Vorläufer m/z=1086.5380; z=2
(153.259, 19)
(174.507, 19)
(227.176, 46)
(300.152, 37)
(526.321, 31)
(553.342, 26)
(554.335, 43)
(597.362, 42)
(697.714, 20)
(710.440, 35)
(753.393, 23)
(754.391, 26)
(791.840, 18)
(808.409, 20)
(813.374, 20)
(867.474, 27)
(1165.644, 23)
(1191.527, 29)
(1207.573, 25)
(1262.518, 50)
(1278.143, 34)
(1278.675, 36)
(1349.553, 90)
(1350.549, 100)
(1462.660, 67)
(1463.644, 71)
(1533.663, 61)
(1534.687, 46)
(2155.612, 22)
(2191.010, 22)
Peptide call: LLIADLAISACEFMFEETR, probability 0.90
Mods: none | Molecular formula: C97H154N22O30S2 | Monoisotopic mass: 2171.0643 Da | Intensity explained: 43% | Cleavages seen: 6 of 18 | Observed mass: 2171.061 Da | Order not fixed by the main ion series: I3-D5, A10-R19
Peak assignments: 1262.52 y10, 1349.55 y11, 1462.66 y12, 1533.66 y13, 227.18 b2, 526.32 b5, 710.44 b7, 1350.55 y11 iso1

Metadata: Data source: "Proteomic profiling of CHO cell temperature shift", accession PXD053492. In terms of species, the sample is from Cricetulus griseus. Sample conditions: strain: CHO-K1 (monoclonal antibody producing); material: cells; medium: SFM-II; treatment: temperature shift to 31 °C. For digestion, trypsin was used. The fragmentation method was HCD, and the measurements were made on Orbitrap Eclipse.